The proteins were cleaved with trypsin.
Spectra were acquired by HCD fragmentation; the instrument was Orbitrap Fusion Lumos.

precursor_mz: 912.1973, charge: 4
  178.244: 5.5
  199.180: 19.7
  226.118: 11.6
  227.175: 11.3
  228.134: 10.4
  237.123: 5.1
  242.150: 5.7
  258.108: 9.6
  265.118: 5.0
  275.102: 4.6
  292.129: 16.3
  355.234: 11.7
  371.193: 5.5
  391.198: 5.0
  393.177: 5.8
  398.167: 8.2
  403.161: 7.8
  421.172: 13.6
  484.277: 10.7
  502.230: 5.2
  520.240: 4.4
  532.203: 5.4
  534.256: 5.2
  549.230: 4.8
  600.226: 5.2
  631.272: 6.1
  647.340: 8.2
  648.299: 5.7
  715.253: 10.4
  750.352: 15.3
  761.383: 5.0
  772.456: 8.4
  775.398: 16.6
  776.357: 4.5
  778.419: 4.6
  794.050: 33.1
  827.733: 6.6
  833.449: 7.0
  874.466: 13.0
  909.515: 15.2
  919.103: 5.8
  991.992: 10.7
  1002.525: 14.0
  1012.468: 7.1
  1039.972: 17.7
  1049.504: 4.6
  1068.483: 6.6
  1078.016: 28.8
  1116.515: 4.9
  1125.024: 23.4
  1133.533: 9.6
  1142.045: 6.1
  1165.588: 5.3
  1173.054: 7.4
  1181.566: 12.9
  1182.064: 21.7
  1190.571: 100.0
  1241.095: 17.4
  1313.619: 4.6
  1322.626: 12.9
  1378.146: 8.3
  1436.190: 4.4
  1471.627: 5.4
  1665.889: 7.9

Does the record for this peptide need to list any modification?
Yes, record deamidation on N17.

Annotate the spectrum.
{"772.456": "y7", "909.515": "y8 +H", "1665.889": "y15", "833.449": "y15²⁺", "991.992": "y18²⁺ +SDN[+0.9840]", "1049.504": "y19²⁺ +D", "1078.016": "y20²⁺ +G", "1142.045": "y21²⁺ +Q", "1190.571": "y22²⁺ +P", "794.050": "y22³⁺", "1241.095": "y23²⁺ +T", "827.733": "y23³⁺", "1322.626": "y24²⁺ +Y", "1436.190": "y26²⁺ +VQ", "227.175": "b2 +IL", "355.234": "b3 +Q", "484.277": "b4 +E", "647.340": "b5 +Y", "775.398": "b6 +Q", "874.466": "b7 +V", "1002.525": "b8 +Q", "1165.588": "b9 +Y", "1133.533": "y21-NH3²⁺", "1181.566": "y22-H2O²⁺", "1182.064": "y22-NH3²⁺", "1313.619": "y24-H2O²⁺", "1378.146": "y25-NH3²⁺", "199.180": "a2", "226.118": "internal-PQ", "228.134": "internal-QV", "237.123": "internal-YT-CO", "242.150": "internal-LQ", "258.108": "internal-QE", "265.118": "internal-YT", "292.129": "internal-YQ", "371.193": "internal-LQE", "391.198": "internal-YQV", "393.177": "internal-QYT", "398.167": "internal-PQGD", "403.161": "internal-QEY-H2O", "421.172": "internal-QEY", "520.240": "internal-EYQV", "534.256": "internal-LQEY", "549.230": "internal-QEYQ", "600.226": "internal-PQGDSD"}

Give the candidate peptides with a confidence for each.
ILQEYQVQYTPQGDSDN[+0.9840]GKENQTVHKNLDGLL 0.95